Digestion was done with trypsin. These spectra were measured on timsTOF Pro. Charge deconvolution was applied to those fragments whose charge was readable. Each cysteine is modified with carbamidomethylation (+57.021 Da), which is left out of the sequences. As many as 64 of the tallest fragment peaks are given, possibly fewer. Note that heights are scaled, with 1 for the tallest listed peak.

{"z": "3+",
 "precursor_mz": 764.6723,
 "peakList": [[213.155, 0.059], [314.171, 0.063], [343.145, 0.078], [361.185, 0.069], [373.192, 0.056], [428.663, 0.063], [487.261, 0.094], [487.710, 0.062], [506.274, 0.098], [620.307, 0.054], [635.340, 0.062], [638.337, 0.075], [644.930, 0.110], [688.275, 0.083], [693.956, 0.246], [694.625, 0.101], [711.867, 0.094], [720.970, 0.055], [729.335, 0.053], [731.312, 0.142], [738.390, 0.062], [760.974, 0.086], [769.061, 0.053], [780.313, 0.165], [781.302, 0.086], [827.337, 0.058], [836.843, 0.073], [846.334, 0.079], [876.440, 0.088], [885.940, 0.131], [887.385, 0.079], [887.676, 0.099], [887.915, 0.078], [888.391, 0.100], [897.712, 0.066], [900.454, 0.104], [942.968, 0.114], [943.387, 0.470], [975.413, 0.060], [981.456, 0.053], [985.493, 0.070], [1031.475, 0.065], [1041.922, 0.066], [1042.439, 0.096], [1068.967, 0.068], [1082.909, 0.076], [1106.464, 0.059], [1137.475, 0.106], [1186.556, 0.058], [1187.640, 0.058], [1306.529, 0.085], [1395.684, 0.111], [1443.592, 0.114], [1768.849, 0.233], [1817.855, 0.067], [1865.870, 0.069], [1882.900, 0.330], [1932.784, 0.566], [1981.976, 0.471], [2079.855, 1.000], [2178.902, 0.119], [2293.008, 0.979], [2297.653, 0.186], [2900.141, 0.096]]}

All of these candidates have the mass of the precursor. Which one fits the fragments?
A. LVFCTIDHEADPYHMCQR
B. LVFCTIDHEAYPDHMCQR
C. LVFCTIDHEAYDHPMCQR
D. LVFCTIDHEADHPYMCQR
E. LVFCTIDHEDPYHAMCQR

Answer: B, LVFCTIDHEAYPDHMCQR. Matched b and y fragment ions: 8 for A, 10 for B, 8 for C, 7 for D and 5 for E.

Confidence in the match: 99%
Fragment annotation: 731.31 (y5+), 846.33 (y6+), 943.39 (y7+), 1106.46 (y8+), 1306.53 (y10+), 1443.59 (y11+), 1932.78 (y15+), 644.93 (y15+++), 2079.86 (y16+), 693.96 (y16+++), 2178.90 (y17+), 1186.56 (b10+)